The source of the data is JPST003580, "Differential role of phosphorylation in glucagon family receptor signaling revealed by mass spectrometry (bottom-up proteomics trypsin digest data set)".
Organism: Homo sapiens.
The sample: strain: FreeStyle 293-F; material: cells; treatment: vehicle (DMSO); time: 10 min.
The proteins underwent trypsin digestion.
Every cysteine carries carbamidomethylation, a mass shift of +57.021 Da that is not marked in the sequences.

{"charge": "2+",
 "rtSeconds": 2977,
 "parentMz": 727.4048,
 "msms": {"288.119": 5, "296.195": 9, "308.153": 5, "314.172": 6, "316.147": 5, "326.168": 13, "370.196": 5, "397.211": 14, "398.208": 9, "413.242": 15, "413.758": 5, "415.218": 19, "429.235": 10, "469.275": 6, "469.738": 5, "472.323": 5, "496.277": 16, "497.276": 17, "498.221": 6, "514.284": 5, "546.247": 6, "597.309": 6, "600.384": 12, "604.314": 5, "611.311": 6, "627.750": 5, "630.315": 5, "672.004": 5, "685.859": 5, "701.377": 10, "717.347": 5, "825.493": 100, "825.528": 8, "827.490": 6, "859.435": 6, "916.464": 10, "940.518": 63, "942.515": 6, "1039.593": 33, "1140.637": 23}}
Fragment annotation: 472.32: y4+, 600.38: y6+, 825.49: y8+, 940.52: y9+, 1039.59: y10+, 1140.64: y11+, 314.17: b3+, 415.22: b4+, 514.28: b5+, 397.21: b4-H2O+, 496.28: b5-H2O+, 611.31: b6-H2O+, 316.15: TVD internal, 429.24: LTVD internal
Top candidate: AELTVDPQGALAIR
Match confidence: high, 90%
Not ruled out: none
Modifications: none
Elemental formula: C63H108N18O21
Monoisotopic mass: 1452.7936 Da
Mass error: +1.0 ppm
Intensity explained: 63%
Bond coverage: 6 of 13
From protein: Importin-9 (IPO9, Q96P70)
Protein positions: 61-74
Organism: Homo sapiens
Cleavage: one end was not made by the enzyme
Residues whose order the peaks leave open: A1-L3, P7-Q8, G9-A10, L11-R14